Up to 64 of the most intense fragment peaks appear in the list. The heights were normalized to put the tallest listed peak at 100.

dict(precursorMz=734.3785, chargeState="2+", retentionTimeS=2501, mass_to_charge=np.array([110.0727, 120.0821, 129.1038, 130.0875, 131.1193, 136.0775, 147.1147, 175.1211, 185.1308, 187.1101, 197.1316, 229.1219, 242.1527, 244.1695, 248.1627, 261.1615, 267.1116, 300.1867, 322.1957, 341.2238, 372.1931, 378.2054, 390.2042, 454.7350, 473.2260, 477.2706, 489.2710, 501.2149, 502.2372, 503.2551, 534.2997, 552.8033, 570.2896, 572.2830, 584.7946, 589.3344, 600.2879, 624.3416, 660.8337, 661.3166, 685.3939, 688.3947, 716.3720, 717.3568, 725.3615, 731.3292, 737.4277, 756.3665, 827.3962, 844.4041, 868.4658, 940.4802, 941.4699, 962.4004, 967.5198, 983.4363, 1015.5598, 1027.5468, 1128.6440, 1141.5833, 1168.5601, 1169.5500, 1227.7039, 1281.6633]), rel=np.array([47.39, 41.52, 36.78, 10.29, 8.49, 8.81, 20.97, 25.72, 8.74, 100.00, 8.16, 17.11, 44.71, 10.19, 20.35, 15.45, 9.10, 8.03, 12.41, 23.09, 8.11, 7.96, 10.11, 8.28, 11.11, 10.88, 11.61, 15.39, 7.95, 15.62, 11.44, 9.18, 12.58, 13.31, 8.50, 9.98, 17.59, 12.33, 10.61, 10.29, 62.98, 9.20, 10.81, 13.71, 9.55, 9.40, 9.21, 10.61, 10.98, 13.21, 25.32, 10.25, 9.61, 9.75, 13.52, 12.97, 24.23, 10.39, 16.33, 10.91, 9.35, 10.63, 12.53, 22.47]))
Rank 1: FTDHVMLFTQTK
Conf.: 99%
Other possibilities: none found
PTMs: none
Molecular formula: C67H102N16O19S
Monoisotopic mass: 1466.7228 Da
Mass error: +13.4 ppm
Matched intensity: 32%
Bonds covered: 9 of 11
Species: Homo sapiens
Order not shown by the fragments: T2-D3, T9-Q10
Ion assignments:
110.0727 imm. H
120.0821 imm. F
129.1038 y1-H2O
130.0875 y1-NH3
147.1147 y1
248.1627 y2
477.2706 y4
501.2149 b4
552.8033 y9++
600.2879 b5
624.3416 y5
660.8337 y11++
661.3166 b11++
725.3615 p-H2O++
731.3292 b6
737.4277 y6
844.4041 b7
868.4658 y7
967.5198 y8

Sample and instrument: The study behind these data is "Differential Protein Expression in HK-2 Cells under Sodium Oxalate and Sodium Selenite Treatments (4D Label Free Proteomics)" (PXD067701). The sample derives from Homo sapiens. Recorded for this sample: strain: HK-2; material: cells. The enzyme used for digestion was trypsin. Fragmentation: HCD; instrument: Q Exactive.